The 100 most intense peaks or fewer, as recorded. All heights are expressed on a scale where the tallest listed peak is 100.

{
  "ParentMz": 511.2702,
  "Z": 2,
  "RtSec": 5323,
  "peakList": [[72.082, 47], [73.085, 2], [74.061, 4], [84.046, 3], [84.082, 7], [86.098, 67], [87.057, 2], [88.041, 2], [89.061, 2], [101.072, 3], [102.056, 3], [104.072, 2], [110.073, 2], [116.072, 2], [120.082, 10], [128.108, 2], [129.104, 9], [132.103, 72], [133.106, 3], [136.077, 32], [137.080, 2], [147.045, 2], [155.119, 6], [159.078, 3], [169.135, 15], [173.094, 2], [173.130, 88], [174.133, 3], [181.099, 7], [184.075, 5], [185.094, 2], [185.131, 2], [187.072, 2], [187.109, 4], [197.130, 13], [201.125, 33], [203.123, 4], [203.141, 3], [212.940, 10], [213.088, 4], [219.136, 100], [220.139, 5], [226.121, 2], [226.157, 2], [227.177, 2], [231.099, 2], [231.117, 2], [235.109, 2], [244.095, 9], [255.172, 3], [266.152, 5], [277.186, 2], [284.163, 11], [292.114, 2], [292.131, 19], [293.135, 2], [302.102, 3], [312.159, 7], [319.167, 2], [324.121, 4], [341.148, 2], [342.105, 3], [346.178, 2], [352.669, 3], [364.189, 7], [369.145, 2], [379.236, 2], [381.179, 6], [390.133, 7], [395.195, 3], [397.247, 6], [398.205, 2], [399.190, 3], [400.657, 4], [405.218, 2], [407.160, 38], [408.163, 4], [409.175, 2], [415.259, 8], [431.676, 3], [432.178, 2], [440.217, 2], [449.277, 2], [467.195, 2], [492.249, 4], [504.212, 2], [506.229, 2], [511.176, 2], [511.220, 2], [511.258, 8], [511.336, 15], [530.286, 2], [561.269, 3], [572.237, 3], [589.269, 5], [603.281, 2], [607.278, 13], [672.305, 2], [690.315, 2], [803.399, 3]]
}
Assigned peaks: 72.082 is immonium V, 73.085 is immonium V M+1, 84.046 is immonium Q-NH3, 86.098 is immonium L/I, 88.041 is immonium D, 101.072 is immonium Q, 132.103 is y1, 133.106 is y1 M+1, 136.077 is immonium Y, 137.080 is immonium Y M+1, 169.135 is int. PV-CO, 173.130 is a2, 174.133 is a2 M+1, 185.094 is int. DP-CO, 187.109 is int. VS, 197.130 is int. PV, 201.125 is b2, 213.088 is int. DP, 219.136 is y2, 220.139 is y2 M+1, 244.095 is int. QD, 266.152 is int. PVS-H2O, 284.163 is int. PVS, 292.131 is int. YQ, 293.135 is int. YQ M+1, 312.159 is int. DPV, 341.148 is int. QDP, 346.178 is b3-H2O, 364.189 is b3, 397.247 is y4-H2O, 399.190 is int. DPVS, 405.218 is int. IYQ, 407.160 is int. YQD, 408.163 is int. YQD M+1, 415.259 is y4, 440.217 is int. QDPV, 492.249 is b4, 504.212 is int. YQDP, 530.286 is y5, 589.269 is b5-H2O, 607.278 is b5, 803.399 is b7
Top candidate: SIYQDPVSL, probability 0.99
Mods: none; Calculated mass: 1020.5128 Da; Mass error: +12.8 ppm; Protein: E3 ubiquitin-protein ligase TRIM62 (TRIM62, Q9BVG3); Protein positions: 16-24; Taxon: Homo sapiens

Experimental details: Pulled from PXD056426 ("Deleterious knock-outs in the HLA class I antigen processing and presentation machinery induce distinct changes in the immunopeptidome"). The sample analysed here came from Homo sapiens. Recorded for this sample: strain: HAP1; material: cultured cells; extract: HLA class I immunopeptides (W6/32 immunoprecipitation). No protease was used to prepare these peptides. Acquired on Q Exactive HF with HCD.